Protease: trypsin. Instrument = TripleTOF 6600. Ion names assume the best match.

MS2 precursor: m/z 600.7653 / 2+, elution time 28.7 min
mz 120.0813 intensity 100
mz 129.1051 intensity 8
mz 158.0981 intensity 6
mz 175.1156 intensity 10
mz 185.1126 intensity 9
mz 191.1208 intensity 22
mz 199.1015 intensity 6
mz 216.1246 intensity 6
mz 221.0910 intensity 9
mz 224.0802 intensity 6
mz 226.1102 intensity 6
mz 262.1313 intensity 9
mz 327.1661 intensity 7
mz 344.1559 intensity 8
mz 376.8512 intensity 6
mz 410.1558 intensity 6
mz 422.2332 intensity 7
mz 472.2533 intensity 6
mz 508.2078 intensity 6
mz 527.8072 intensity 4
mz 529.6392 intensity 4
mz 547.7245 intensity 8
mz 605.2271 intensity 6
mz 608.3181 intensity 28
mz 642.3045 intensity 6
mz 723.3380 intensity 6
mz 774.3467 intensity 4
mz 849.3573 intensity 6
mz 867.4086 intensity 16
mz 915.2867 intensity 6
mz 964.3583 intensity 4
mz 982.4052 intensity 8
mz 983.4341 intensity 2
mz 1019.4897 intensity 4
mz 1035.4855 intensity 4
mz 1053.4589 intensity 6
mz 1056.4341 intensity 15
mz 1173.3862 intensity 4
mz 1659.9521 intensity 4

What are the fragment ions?
* 175.1156 = y_1
* 608.3181 = y_5
* 723.3380 = y_6
* 867.4086 = y_8
* 982.4052 = y_9
* 1053.4589 = y_10
* 191.1208 = a_2
* 120.0813 = imm(F)

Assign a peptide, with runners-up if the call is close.
1. FADGSDTFNAR - very high

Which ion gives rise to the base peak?
Peak at m/z 120.0813, assigned imm(F): the immonium ion of phenylalanine.